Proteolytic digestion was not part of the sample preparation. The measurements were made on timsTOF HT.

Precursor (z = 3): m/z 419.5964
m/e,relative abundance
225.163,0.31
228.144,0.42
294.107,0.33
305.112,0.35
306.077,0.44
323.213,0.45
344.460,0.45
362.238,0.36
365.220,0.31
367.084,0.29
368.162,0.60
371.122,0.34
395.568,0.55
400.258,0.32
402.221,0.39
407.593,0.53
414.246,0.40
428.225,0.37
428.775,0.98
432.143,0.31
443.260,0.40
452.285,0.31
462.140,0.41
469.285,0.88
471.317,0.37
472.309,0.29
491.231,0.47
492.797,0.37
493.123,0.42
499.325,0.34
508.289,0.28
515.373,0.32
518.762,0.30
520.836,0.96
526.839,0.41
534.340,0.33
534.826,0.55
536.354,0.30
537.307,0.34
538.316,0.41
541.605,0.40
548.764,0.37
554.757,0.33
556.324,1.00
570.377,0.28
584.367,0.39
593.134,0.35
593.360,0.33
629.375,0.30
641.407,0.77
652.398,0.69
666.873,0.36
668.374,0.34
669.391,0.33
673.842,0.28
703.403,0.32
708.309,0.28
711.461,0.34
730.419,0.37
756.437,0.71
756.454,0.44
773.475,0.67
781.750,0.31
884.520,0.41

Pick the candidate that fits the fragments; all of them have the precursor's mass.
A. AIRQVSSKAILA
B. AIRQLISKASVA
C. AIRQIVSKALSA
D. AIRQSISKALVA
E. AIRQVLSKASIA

D; AIRQSISKALVA.

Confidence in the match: secure
Explained peaks: 323.213 [b3-H2O], 469.285 [b4], 534.826 [b10++], 538.316 [b5-H2O], 556.324 [b5], 584.367 [b11++], 593.360 [y11++], 641.407 [a6], 669.391 [b6], 756.437 [b7], 884.520 [b8]